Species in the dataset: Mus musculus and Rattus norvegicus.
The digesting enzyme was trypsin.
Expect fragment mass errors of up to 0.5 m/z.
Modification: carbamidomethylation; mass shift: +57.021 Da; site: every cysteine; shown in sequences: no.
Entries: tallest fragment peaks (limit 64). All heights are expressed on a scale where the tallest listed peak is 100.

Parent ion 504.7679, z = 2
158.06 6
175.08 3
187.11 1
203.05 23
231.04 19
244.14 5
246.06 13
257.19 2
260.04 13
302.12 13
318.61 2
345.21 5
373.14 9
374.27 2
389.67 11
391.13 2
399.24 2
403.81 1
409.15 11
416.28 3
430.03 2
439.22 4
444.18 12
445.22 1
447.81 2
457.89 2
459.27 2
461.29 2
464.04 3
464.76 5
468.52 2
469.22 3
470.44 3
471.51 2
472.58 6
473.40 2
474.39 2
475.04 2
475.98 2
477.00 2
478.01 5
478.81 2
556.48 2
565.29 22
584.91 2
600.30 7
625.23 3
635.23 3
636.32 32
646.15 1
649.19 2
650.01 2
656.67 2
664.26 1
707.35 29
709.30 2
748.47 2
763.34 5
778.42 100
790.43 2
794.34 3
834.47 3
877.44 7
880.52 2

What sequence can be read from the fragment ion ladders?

The precursor at m/z 504.7679, charge 2+, has a neutral mass of 1007.521 Da.

The y ladder begins at 19.018 (water plus a proton) and is read from the C-terminus:
y1 175.08: +156.06 = R
y2 246.06: +70.98 = A
y3 409.15: +163.09 = Y
y? 565.29: +156.14 = a gap that could be R, or G + V
y? 636.32: +71.03 = A
y? 707.35: +71.03 = A
y? 778.42: +71.07 = A
y? 877.44: +99.02 = V
From the last y ion to the whole peptide (MH+): 131.09 = M

The b-ion series, read from the N-terminus, with a start of 1.007 (one proton):
b2 231.04: +230.03 = a gap that could be D + D, or E + T, or M + V
b3 302.12: +71.08 = A
b4 373.14: +71.02 = A
b5 444.18: +71.04 = A
b? 600.30: +156.12 = a gap that could be R, or G + V
b? 763.34: +163.04 = Y
b? 834.47: +71.13 = A
From the final b ion to the whole peptide (MH+ minus water): 156.05 = R

The steps fix MVAAA[156.12]YAR, where a mass stands for residues that they leave open.

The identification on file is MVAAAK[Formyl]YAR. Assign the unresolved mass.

K[Formyl] weighs 156.090, for the gap of 156.12.
Its calculated mass is 1007.522 Da, and the precursor gives 1007.521.

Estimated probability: 90%
Peak identities: 158.06 [y1-NH3+], 175.08 [y1+], 203.05 [a2+], 231.04 [b2+], 246.06 [y2+], 302.12 [b3+], 318.61 [y5++], 373.14 [b4+], 374.27 [b4+ M+1], 389.67 [y7++], 409.15 [y3+], 416.28 [a5+], 439.22 [y8++], 444.18 [b5+], 445.22 [b5+ M+1], 565.29 [y4+], 600.30 [b6+], 636.32 [y5+], 707.35 [y6+], 763.34 [b7+], 778.42 [y7+], 834.47 [b8+], 877.44 [y8+]